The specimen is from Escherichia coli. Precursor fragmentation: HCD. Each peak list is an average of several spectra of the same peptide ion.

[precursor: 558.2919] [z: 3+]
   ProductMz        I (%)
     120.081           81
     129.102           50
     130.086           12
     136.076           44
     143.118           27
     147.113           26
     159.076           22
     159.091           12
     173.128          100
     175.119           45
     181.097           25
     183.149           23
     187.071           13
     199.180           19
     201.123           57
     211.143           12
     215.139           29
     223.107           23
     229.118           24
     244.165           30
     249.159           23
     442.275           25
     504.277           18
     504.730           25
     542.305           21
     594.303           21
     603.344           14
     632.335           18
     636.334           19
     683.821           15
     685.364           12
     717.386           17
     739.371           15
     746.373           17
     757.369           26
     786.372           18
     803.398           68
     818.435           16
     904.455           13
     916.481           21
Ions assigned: 129.10 y(1)-H2O, 130.09 y(1)-NH3, 147.11 y(1), 632.34 y(6), 739.37 b(9)-H2O, 746.37 y(7), 786.37 y(8)-NH3, 803.40 y(8), 916.48 y(9)
Candidate: GSGNSVAALLGNSNGNLK, very likely, 90%
PTMs: none | Calculated monoisotopic mass: 1671.8540 Da | Matched intensity: 22% | Cleavages seen: 5 of 17 | Protein's organism: Escherichia coli